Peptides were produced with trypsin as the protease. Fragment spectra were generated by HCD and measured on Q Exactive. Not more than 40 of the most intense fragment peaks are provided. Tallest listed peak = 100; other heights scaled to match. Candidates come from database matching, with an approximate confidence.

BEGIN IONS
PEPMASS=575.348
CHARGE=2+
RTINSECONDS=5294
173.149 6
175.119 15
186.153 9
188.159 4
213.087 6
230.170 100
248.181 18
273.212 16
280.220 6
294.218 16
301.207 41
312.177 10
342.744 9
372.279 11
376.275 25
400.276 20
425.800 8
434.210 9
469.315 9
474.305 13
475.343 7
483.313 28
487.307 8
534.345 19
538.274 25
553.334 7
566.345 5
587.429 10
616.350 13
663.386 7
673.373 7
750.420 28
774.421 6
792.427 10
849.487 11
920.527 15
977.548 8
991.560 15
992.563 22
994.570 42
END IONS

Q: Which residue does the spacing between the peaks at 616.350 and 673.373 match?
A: Gap of 57.023 observed, consistent with residue mass 57.021 for glycine (G).

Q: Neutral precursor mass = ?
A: 1148.681 Da, i.e. (m/z − 1.00728) × 2.

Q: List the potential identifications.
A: [TMT6plex]-AVSEGTK[TMT6plex] (0.99)

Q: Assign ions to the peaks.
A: y1 = 376.275, y3 = 534.345, y4 = 663.386, y5 = 750.420, y6 = 849.487, b1 = 301.207, b2 = 400.276, b3 = 487.307, b4 = 616.350, b5 = 673.373, b6 = 774.421, a1 = 273.212, a2 = 372.279, p-18^2+ = 566.345, cleaved tag = 230.170

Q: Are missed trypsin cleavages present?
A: None present.